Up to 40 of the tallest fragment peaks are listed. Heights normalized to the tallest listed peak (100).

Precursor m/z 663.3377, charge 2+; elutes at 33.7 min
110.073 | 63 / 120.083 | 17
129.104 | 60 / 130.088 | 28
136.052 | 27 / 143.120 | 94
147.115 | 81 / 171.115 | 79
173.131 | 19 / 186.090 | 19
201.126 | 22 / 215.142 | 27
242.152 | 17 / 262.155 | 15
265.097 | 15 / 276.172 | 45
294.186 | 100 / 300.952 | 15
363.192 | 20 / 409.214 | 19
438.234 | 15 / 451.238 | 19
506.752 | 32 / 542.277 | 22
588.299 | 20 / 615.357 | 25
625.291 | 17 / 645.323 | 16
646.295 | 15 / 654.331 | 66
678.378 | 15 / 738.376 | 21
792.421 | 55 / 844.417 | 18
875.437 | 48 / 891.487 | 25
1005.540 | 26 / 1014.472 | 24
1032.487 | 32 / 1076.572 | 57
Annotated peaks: y1 (147.115); y2 (294.186); y3 (409.214); y5 (625.291); y6 (738.376); y7 (875.437); y8++ (506.752); y9++ (542.277); b4 (451.238); b5 (588.299); b9 (1032.487); y1-H2O (129.104); y1-NH3 (130.088); b9-H2O (1014.472); a2 (215.142); prec-H2O++ (654.331); immonium H (110.073); immonium F (120.083)
Shortlist:
1. EIAHHITDDFK (99%)
PTMs: none; Calculated monoisotopic mass: 1324.6412 Da; Error: +14.8 ppm; Share of listed intensity explained: 52%; Backbone bonds with an ion: 8 of 10; Observed mass: 1324.661 Da

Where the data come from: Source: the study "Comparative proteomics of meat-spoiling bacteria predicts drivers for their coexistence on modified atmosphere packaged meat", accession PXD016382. The sample: material: bacterial cells; medium: meat simulation medium; time: exponential growth phase. Cleavage enzyme: trypsin. MS instrument: Q Exactive HF-X | fragmentation: HCD.